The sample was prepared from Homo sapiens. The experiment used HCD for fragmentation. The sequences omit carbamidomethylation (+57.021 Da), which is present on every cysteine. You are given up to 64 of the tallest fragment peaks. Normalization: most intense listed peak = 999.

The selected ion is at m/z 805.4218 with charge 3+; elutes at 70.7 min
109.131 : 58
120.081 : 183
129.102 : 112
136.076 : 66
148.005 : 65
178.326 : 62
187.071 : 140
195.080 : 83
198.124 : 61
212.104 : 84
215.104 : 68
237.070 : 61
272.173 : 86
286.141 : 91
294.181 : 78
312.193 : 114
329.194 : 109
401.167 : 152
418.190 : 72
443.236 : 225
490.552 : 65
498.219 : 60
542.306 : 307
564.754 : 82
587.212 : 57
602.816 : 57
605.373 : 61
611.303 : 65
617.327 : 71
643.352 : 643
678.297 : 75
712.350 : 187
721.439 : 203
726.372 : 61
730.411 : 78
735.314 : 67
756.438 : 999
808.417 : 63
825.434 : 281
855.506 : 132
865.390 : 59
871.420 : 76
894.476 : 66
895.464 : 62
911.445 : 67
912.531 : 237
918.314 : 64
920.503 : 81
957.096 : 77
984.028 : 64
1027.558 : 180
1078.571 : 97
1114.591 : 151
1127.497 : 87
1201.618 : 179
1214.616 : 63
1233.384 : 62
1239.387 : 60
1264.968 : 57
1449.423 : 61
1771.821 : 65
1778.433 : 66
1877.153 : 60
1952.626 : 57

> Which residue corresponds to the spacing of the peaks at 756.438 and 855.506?
The gap comes to 99.068. The residue that fits is valine (V), residue mass 99.068.

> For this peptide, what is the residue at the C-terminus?
R, that is, arginine.

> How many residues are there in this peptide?
Peptide length = 24 residues.

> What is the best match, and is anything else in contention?
- ADVDPLTITSSLSSDGVLTVNGPR (prob. 99%)

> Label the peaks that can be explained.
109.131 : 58 none
120.081 : 183 none
129.102 : 112 none
136.076 : 66 none
148.005 : 65 none
178.326 : 62 none
187.071 : 140 b2
195.080 : 83 none
198.124 : 61 none
212.104 : 84 none
215.104 : 68 internal-DV
237.070 : 61 none
272.173 : 86 y2
286.141 : 91 b3
294.181 : 78 internal-PLT-18
312.193 : 114 internal-PLT
329.194 : 109 y3
401.167 : 152 b4
418.190 : 72 none
443.236 : 225 y4
490.552 : 65 none
498.219 : 60 b5
542.306 : 307 y5
564.754 : 82 none
587.212 : 57 none
602.816 : 57 none
605.373 : 61 none
611.303 : 65 b6
617.327 : 71 none
643.352 : 643 y6
678.297 : 75 none
712.350 : 187 b7
721.439 : 203 none
726.372 : 61 none
730.411 : 78 none
735.314 : 67 none
756.438 : 999 y7
808.417 : 63 none
825.434 : 281 b8
855.506 : 132 y8
865.390 : 59 none
871.420 : 76 none
894.476 : 66 none
895.464 : 62 none
911.445 : 67 none
912.531 : 237 y9
918.314 : 64 none
920.503 : 81 none
957.096 : 77 none
984.028 : 64 none
1027.558 : 180 y10
1078.571 : 97 none
1114.591 : 151 y11
1127.497 : 87 none
1201.618 : 179 y12
1214.616 : 63 none
1233.384 : 62 none
1239.387 : 60 none
1264.968 : 57 none
1449.423 : 61 none
1771.821 : 65 none
1778.433 : 66 none
1877.153 : 60 none
1952.626 : 57 none

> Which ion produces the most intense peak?
m/z 756.438 is y7: the last 7 residues (LTVNGPR), charge 1+.